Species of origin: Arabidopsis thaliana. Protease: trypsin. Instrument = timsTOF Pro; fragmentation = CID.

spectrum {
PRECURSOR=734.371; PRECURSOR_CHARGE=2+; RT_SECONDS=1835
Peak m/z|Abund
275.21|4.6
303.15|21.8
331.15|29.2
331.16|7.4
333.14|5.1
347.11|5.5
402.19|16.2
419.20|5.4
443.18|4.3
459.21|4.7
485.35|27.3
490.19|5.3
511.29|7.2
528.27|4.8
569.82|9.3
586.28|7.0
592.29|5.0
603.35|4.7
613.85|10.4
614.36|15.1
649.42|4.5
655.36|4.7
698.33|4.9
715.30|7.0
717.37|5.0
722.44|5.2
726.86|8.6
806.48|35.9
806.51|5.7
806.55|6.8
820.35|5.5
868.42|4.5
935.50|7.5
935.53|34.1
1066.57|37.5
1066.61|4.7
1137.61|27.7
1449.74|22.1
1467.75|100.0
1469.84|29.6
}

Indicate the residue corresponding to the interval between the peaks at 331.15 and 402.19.
Measured gap 71.04 versus residue mass 71.04: a match to alanine (A).

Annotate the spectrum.
275.21 y(2) +KK, 485.35 y(4) +PI, 806.48 y(7) +ASY, 935.53 y(8) +E, 1066.57 y(9) +M, 1137.61 y(10) +A, 331.15 b(3) +C(cam)GI, 402.19 b(4) +A, 820.35 b(8), 715.30 b(7)-H2O, 303.15 a(3), 1467.75 precursor

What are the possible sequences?
C(cam)GIAMEASYPIKK
Confidence: firm

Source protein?
Probable cysteine protease RD21B (RD21B, Q9FMH8), residues 343 to 355; number of other genes with the same peptide: 2.

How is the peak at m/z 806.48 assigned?
Identity of m/z 806.48: y(7) - the last 7 residues (ASYPIKK), charge 1+.

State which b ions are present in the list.
b3, b4 and b8.